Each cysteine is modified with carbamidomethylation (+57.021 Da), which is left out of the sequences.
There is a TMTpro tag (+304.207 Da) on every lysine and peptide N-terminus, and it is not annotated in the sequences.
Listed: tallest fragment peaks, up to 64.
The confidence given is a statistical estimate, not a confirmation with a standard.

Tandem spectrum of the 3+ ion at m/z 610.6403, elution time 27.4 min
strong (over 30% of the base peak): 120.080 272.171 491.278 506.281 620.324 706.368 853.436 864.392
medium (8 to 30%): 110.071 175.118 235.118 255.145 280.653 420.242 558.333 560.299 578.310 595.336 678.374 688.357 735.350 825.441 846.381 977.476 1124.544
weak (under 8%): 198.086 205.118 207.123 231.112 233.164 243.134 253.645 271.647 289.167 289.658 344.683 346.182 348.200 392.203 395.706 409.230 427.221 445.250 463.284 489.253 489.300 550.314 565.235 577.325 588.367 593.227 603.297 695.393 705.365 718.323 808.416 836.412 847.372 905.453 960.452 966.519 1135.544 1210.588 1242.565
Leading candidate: DASQFIEDNPHPR - very high, 99%
Mods: only the fixed ones; Chemical formula: C73[13C]7H121N21[15N]2O26; Calculated monoisotopic mass: 1828.9029 Da; Error: -2.1 ppm; Backbone bonds with an ion: 12 of 12; Species: Homo sapiens; Observed mass: 1828.899 Da
Annotation: 110.071 immonium H; 120.080 immonium F; 175.118 y1; 205.118 y3++; 207.123 int(PH-CO); 235.118 int(PH); 243.134 int(IE); 253.645 y4++; 255.145 y2-NH3; 272.171 y2; 392.203 y3-NH3; 409.230 y3; 420.242 b1; 463.284 a2; 491.278 b2; 506.281 y4; 550.314 a3; 560.299 b3-H2O; 578.310 b3; 603.297 y5-NH3; 620.324 y5; 678.374 a4; 688.357 b4-H2O; 706.368 b4; 718.323 y6-NH3; 735.350 y6; 825.441 a5; 836.412 b5-NH3; 846.381 y7-H2O; 847.372 y7-NH3; 853.436 b5; 864.392 y7; 960.452 y8-NH3; 966.519 b6; 977.476 y8; 1124.544 y9; 1210.588 b8

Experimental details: The specimen is from Homo sapiens. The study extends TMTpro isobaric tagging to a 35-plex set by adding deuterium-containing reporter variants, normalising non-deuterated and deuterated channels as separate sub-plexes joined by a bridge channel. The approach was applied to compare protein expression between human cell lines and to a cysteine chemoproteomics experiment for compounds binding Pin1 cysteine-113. Conditions of this sample: material: cells. Proteolytic enzyme: trypsin. The method of fragmentation was HCD.